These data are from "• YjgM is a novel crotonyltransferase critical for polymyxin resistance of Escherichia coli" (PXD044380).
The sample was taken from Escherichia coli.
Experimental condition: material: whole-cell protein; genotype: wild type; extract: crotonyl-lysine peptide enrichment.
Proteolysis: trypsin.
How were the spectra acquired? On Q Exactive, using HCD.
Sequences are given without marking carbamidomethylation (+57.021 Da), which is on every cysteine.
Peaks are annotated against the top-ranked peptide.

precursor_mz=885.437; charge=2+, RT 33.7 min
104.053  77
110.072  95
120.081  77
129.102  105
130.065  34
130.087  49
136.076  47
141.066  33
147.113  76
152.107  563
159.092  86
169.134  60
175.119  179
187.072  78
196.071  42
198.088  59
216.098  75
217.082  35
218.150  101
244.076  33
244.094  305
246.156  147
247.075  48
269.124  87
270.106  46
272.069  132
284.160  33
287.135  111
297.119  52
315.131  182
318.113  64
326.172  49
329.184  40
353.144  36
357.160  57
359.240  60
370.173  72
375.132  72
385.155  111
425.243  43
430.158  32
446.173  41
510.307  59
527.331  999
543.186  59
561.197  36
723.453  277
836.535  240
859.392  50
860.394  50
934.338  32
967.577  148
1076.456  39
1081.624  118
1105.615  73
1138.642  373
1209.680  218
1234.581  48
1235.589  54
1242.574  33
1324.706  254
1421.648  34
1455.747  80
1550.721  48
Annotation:
175.119: y(1) +R
246.156: y(2) +A
359.240: y(3) +L
527.331: y(5) +PA
723.453: y(6) +K[+68.0262]
836.535: y(7) +L
967.577: y(8) +M
1081.624: y(9) +N
1138.642: y(10) +G
1209.680: y(11) +A
1324.706: y(12) +D
1455.747: y(13) +M
187.072: b(2) +AD
244.094: b(3) +G
315.131: b(4) +A
446.173: b(5) +M
561.197: b(6) +D
934.338: b(10)
510.307: y(5)-NH3
297.119: b(4)-H2O
543.186: b(6)-H2O
216.098: a(3)
287.135: a(4)
247.075: int MD
318.113: int AMD
375.132: int DGAM
104.053: imm. M
Putative IDs:
* ADGAMDAGNMLK[+68.0262]PALAR (0.99)
Modified residues: crotonylation on K12
Molecular formula: C74H124N22O24S2
Bonds covered: 14 of 16
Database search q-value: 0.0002
Taxon: Escherichia coli
Order not shown by the fragments: A1-D2, P13-A14